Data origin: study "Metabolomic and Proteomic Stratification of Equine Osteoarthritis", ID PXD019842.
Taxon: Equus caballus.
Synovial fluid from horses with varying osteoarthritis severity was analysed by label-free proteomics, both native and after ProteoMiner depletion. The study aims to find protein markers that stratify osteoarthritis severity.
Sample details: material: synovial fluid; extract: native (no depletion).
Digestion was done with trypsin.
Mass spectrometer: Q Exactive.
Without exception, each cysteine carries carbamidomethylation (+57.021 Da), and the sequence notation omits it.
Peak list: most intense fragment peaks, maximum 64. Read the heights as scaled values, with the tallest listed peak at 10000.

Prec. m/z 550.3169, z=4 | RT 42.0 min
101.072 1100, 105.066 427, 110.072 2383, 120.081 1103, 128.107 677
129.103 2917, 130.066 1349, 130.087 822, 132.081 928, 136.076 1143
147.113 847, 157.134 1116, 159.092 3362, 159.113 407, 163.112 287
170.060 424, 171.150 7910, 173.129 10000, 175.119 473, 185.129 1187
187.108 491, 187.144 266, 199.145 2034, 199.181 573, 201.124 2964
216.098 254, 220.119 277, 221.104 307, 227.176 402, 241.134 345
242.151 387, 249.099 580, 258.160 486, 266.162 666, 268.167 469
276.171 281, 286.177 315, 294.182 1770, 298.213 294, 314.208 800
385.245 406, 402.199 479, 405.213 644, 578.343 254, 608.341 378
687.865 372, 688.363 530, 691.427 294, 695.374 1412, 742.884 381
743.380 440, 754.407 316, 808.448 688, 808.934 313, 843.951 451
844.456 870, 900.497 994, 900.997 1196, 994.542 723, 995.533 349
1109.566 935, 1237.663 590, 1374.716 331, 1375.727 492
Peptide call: VVSILAIQHKDWLSGKEFK [99%]
PTMs: none
Monoisotopic mass: 2197.2259 Da
Explained intensity: 84%
Bond coverage: 12 of 18
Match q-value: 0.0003
Precursor neutral mass: 2197.238 Da
Matched peaks:
173.129 internal-SI-CO
171.150 a(2)
159.092 imm(W)
201.124 internal-SI
129.103 y(1)-H2O
110.072 imm(H)
199.145 b(2)
294.182 y(2)
695.374 y(6)
900.997 y(15)(2+)+i
185.129 internal-LA
157.134 internal-LA-CO
120.081 imm(F)
101.072 imm(Q)
900.497 y(15)(2+)
1109.566 y(9)
844.456 y(14)(2+)+i
147.113 y(1)
130.087 y(1)-NH3
314.208 internal-SIL
994.542 y(8)
266.162 internal-HK
405.213 y(3)-H2O
1237.663 y(10)
199.181 internal-IL-CO
688.363 y(11)(2+)+i
1375.727 y(11)+i
187.108 internal-VS
402.199 internal-SGKE
268.167 b(3)-H2O
843.951 y(14)(2+)
743.380 y(12)-NH3(2+)
159.113 internal-VS-CO
385.245 internal-SILA
227.176 internal-IL
242.151 internal-IQ
742.884 y(12)-H2O(2+)
608.341 y(5)
687.865 y(11)(2+)
1374.716 y(11)
286.177 b(3)
298.213 internal-ILA
276.171 y(2)-H2O